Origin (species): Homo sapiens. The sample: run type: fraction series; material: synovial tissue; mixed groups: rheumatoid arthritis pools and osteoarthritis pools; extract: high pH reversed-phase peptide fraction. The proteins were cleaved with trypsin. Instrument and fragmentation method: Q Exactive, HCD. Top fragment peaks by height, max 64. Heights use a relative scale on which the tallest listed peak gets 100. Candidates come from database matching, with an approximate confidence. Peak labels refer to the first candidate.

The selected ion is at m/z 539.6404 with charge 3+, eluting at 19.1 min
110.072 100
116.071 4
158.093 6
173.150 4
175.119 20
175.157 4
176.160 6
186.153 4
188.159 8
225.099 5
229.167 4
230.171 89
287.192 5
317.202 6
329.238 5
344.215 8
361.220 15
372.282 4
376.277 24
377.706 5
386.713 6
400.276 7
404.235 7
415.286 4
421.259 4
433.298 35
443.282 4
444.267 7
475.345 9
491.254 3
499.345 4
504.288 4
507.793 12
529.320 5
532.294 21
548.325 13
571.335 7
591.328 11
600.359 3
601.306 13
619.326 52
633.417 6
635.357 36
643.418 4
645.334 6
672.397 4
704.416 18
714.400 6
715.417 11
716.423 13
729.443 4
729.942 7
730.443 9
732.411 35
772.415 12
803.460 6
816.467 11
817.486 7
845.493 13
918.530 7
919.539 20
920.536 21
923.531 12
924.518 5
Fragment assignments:
| m/z | ion |
|---|---|
| 376.277 | y(1) |
| 433.298 | y(2) |
| 548.325 | y(3) |
| 635.357 | y(4) |
| 772.415 | y(5) |
| 386.713 | y(5)²⁺ |
| 317.202 | b(1) |
| 404.235 | b(2) |
| 532.294 | b(3) |
| 619.326 | b(4) |
| 732.411 | b(5) |
| 845.493 | b(6) |
| 415.286 | y(2)-H2O |
| 377.706 | y(5)-H2O²⁺ |
| 714.400 | b(5)-H2O |
| 591.328 | a(4) |
| 704.416 | a(5) |
| 225.099 | internal HS |
| 110.072 | imm(H) |
| 230.171 | intact tag |
Putative peptide: [TMT6plex]-SSQSLLHSDGK[TMT6plex] (confidence 99%)
Modifications: a TMT 6/10/11-plex tag on the N-terminus and a TMT 6/10/11-plex tag on K11
Formula: C63[13C]8H119N17[15N]2O23
Calculated monoisotopic mass: 1615.8935 Da
Bond coverage: 10 of 10
Measured neutral mass: 1615.899 Da
Order not fixed by the main ion series: none